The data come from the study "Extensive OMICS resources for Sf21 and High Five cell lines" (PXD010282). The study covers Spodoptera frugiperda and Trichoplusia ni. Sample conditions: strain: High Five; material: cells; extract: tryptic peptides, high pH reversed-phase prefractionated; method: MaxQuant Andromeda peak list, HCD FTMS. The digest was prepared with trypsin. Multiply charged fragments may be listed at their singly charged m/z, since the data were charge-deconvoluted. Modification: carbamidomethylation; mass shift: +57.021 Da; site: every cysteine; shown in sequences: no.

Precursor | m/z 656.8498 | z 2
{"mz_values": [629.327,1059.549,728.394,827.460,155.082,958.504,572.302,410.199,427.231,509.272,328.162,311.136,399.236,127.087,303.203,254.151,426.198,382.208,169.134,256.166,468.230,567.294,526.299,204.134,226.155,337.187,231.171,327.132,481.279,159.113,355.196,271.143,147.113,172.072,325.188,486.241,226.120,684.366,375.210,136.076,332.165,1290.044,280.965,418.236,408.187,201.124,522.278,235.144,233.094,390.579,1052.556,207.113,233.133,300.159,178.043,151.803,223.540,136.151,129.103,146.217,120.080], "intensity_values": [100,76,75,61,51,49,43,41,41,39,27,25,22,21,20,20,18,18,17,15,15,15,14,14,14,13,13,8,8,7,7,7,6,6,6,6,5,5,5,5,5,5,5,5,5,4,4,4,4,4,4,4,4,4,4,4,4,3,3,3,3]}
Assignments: y1 = 147.113; y2 = 204.134; y3 = 303.203; y4 = 418.236; y6 = 572.302; y7 = 629.327; y8 = 728.394; y9 = 827.460; y10 = 958.504; y11 = 1059.549; b2 = 155.082; b3 = 254.151; b4 = 355.196; b5 = 486.241; b7 = 684.366; y1-H2O = 129.103; b4-H2O = 337.187; b5-H2O = 468.230; b6-H2O = 567.294; a2 = 127.087; a3 = 226.155; internal-VT = 201.124; internal-TM = 233.094; internal-VVG = 256.166; internal-GPGD = 327.132; internal-VTM = 332.165; internal-PGDVG = 426.198
Best candidate: GPVTMVVGPGDVGK
Confidence: confident, 99%
Modified residues: none; Matched intensity: 65%; Bond coverage: 11 of 13; Measured neutral mass: 1311.685 Da; Order not shown by the fragments: G1-P2, P9-G10